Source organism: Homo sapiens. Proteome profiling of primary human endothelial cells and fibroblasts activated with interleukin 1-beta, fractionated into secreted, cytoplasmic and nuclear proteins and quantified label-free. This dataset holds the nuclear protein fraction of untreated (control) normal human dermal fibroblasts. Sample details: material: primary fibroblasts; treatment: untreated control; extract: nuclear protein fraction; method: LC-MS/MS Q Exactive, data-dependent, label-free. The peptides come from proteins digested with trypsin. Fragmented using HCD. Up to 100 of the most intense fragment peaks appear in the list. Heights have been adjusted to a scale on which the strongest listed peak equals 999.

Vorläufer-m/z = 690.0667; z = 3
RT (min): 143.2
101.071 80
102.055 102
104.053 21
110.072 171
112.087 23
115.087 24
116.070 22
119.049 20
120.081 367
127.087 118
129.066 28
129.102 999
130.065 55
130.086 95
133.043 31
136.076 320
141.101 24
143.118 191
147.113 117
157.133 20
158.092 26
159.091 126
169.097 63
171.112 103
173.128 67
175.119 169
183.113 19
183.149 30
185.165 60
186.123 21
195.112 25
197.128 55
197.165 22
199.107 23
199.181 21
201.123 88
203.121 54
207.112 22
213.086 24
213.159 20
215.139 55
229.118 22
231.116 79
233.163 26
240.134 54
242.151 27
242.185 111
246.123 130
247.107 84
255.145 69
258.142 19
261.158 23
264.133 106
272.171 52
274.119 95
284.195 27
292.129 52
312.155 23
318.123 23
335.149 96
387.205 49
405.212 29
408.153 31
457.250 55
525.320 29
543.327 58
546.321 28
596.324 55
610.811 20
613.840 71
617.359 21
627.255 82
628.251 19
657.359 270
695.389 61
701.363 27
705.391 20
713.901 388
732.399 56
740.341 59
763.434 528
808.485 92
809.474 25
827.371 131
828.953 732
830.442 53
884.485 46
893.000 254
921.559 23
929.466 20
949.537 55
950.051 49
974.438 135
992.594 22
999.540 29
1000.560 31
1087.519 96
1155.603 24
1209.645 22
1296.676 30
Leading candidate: GIIKMVLSGC[Carbamidomethyl]AIIVRGQPR
Est. probability: 0.99
Not ruled out: none
Mods: carbamidomethylation on C10
Precursor mass error: -1.3 ppm
Stretches of unproven order: G1-I2, G9-R15, G16-Q17
Fragment assignments: 175.119 = y1 +R, 272.171 = y2 +P, 457.250 = y4 +GQ, 613.840 = y11++, 657.359 = y12++ +S, 713.901 = y13++ +L, 763.434 = y14++ +V, 828.953 = y15++ +M, 893.000 = y16++ +K, 949.537 = y17++ +I, 171.112 = b2 +GI, 284.195 = b3 +I, 543.327 = b5 +KM, 158.092 = y1-NH3, 255.145 = y2-NH3, 596.324 = y5-NH3, 695.389 = y6-NH3, 808.485 = y7-NH3, 921.559 = y8-NH3, 992.594 = y9-NH3, 1209.645 = y11-NH3, 1296.676 = y12-NH3, 705.391 = y13-NH3++, 884.485 = y16-NH3++, 525.320 = b5-H2O, 143.118 = a2, 240.134 = int. LSG-H2O, 258.142 = int. LSG, 101.071 = immonium Q, 104.053 = immonium M, 112.087 = immonium R-NH3, 133.043 = immonium C(cam)